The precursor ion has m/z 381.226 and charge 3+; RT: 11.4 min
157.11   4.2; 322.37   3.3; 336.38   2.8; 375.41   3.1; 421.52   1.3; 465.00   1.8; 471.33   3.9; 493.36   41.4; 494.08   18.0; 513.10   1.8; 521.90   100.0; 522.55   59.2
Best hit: VGGSTRIPKVQ
Chance of being right: 0.99
Runners-up: none in contention
Intensity explained: 65% | Backbone bonds with an ion: 3 of 10 | Observed mass: 1140.656 Da | Termini: one end was not made by the enzyme
Fragment matches: 157.11 b2 | 336.38 b7++ | 375.41 precursor-H2O+++ | 471.33 y4 | 493.36 y9++ | 521.90 y10++

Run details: The sample material stems from Homo sapiens. The study asks how phosphorylation controls the stability of the RNA-binding protein CELF1 during epithelial-to-mesenchymal transition of breast epithelial cells. GFP-tagged CELF1 was expressed in MCF-10A cells treated with TGF-beta and the proteasome inhibitor MG-132, pulled down with GFP-trap, gel-purified and digested separately with trypsin or chymotrypsin to map post-translational modification sites. Recorded for this sample: strain: MCF-10A; material: cells, GFP-CELF1 immunoprecipitate gel band; genotype: overexpression of GFP-tagged wild-type CELF1; extract: chymotrypsin digest. Proteolytic enzyme: chymotrypsin. The mass spectrometer used was Orbitrap Fusion Lumos, with CID as the fragmentation method. Fragment masses are of low resolution, good to about 0.5 m/z.